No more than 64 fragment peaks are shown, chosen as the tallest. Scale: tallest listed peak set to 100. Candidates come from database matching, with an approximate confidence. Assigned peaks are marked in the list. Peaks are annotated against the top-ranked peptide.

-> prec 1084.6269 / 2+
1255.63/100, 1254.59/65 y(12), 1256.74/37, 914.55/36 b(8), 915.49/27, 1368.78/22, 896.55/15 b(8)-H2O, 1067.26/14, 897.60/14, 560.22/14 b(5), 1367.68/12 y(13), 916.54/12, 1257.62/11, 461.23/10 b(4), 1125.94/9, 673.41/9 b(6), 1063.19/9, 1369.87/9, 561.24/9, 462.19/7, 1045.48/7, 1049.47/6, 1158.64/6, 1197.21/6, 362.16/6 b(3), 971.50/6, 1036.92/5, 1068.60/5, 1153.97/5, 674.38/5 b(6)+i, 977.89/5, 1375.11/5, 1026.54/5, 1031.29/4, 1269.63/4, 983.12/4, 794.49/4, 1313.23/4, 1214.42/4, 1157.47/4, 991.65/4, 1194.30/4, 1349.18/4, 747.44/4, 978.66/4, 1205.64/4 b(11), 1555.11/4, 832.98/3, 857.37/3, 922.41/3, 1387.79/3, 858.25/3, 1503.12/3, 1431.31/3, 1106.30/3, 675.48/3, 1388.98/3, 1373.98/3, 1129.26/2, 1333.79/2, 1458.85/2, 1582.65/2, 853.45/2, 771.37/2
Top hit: (fo)-LYGVVLKLPPPAVPVTASYR
Probability correct: 0.40

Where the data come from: Sample organism: Arabidopsis thaliana. Proteins were subjected to digestion with trypsin. Recorded on LTQ Orbitrap Velos. Expect fragment mass errors of up to 0.5 m/z.